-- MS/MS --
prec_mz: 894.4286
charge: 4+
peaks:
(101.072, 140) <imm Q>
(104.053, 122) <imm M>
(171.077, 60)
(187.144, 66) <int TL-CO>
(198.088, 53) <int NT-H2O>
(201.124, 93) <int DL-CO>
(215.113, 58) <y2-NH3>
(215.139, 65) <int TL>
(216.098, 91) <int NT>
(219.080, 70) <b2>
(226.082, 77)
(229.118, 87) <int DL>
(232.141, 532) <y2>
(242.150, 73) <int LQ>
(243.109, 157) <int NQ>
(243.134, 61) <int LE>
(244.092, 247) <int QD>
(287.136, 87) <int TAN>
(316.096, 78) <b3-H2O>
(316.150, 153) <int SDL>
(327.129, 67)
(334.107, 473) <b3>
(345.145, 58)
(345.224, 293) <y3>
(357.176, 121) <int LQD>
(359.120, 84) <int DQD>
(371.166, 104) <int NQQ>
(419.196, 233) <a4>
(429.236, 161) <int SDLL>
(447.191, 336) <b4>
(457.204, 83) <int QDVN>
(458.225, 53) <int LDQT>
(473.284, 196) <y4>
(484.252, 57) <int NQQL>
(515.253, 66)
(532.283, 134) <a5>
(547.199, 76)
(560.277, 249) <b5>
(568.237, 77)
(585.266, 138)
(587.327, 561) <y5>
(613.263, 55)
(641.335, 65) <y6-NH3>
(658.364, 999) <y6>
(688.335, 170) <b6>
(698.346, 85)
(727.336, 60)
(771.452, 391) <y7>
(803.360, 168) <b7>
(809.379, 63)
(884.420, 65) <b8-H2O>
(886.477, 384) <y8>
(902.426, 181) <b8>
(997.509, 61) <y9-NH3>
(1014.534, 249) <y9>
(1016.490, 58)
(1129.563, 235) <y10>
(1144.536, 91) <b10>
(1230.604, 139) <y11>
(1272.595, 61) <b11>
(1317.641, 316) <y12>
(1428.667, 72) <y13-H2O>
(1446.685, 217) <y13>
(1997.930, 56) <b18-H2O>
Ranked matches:
- MSDLLQDVNQQLDQTANTLESTDQDIANQIRG	very high
Mods: none
Formula: C145H240N44O59S
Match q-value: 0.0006
Protein's organism: Bacillus subtilis
Precursor neutral mass: 3573.685 Da
Order taken from the database: M1-S2, N9-Q10, L12-L19, R31-G32

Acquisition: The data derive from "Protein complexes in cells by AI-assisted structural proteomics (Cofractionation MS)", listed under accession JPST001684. The sample analysed here came from Bacillus subtilis subsp. subtilis str. 168. Conditions of this sample: strain: 168. Digestion of the proteins employed trypsin. The instrument used was Q Exactive.